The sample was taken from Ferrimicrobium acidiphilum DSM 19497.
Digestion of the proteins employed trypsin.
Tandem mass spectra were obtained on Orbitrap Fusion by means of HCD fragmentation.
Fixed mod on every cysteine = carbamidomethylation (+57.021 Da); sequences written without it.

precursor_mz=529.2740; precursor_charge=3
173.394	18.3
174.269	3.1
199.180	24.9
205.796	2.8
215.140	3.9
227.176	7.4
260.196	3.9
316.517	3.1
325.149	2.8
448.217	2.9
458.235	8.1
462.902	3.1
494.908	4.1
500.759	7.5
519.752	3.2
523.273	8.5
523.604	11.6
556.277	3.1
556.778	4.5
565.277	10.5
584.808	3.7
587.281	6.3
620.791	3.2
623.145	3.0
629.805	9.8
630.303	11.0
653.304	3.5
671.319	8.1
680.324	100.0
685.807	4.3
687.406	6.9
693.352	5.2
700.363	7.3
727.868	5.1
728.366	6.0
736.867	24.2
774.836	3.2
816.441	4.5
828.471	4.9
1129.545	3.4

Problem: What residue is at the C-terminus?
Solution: It is arginine (R).

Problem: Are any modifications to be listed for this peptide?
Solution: Yes. Reportable: deamidation on Q5.

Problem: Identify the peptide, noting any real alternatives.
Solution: {"LLTEQ(deam)GDKLEGPER": "99%"}

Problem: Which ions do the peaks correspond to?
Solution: a2+ at 199.180, int LT at 215.140, b2+ at 227.176, y4+ at 458.235, y9++ at 500.759, p-H2O+++ at 523.273, p-NH3+++ at 523.604, b10-NH3++ at 556.277, y10++ at 565.277, y5+ at 587.281, y11-H2O++ at 620.791, y11++ at 629.805, y11++ isotope at 630.303, y12-H2O++ at 671.319, y12++ at 680.324, y6+ at 700.363, y13-H2O++ at 727.868, y13-H2O++ isotope at 728.366, y13++ at 736.867, y7+ at 828.471, y10+ at 1129.545

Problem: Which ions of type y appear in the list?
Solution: y4, y5, y6, y7, y9, y10, y11, y12 and y13.